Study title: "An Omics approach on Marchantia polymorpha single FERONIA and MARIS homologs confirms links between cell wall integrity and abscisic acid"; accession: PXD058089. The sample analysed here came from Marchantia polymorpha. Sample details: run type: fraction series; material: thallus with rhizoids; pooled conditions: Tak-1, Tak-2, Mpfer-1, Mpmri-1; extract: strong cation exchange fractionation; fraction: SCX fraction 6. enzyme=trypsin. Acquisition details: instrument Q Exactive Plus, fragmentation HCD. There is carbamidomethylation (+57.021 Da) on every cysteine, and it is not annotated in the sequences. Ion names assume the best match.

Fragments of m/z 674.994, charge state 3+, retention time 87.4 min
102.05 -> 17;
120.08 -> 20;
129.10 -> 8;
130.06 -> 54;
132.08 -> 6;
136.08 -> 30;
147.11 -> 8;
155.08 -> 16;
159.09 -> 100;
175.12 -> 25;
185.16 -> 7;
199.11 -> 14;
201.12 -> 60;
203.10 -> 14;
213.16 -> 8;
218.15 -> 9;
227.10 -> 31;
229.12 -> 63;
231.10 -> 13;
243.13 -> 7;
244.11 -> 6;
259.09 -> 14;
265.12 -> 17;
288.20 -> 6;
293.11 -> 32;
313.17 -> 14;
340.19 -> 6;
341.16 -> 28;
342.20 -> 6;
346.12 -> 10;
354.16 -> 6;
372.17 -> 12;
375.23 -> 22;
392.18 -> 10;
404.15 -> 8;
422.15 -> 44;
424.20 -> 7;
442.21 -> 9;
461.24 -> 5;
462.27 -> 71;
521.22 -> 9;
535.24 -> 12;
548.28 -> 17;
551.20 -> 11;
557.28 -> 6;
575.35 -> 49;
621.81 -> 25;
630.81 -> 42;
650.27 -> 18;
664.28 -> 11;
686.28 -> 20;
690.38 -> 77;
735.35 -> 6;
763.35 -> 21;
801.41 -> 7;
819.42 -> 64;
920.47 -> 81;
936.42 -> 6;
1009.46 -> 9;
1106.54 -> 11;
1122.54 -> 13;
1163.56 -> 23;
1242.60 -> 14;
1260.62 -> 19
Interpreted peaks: 175.12 [y(1)], 288.20 [y(2)], 375.23 [y(3)], 462.27 [y(4)], 575.35 [y(5)], 690.38 [y(6)], 819.42 [y(7)], 920.47 [y(8)], 1106.54 [y(9)], 1163.56 [y(10)], 1260.62 [y(11)], 630.81 [y(11)^2+], 229.12 [b(2)], 392.18 [b(3)], 521.22 [b(4)], 650.27 [b(5)], 763.35 [b(6)], 801.41 [y(7)-H2O], 1242.60 [y(11)-H2O], 621.81 [y(11)-H2O^2+], 201.12 [a(2)], 735.35 [a(6)], 155.08 [internal-PG], 203.10 [internal-TE-CO], 231.10 [internal-TE], 243.13 [internal-EL], 244.11 [internal-GW], 259.09 [internal-EE], 265.12 [internal-EY-CO], 293.11 [internal-EY], 340.19 [internal-ELP], 341.16 [internal-PGW], 346.12 [internal-TED], 354.16 [internal-EEL-H2O], 372.17 [internal-EEL], 404.15 [internal-EYE-H2O], 422.15 [internal-EYE], 442.21 [internal-PGWT], 535.24 [internal-YEEL], 551.20 [internal-EYEE], 686.28 [internal-PGWTED], 102.05 [immonium E], 136.08 [immonium Y], 159.09 [immonium W]
Proposed peptide: VEYEELPGWTEDISSIR (confidence 99%)
Modifications: none
Share of listed intensity explained: 82%
Backbone bonds with an ion: 15 of 16
From protein: Adenylosuccinate synthetase, chloroplastic (PURA, A0A176VFQ6)
Position in protein: 460-476
Order taken from the database: V1-E2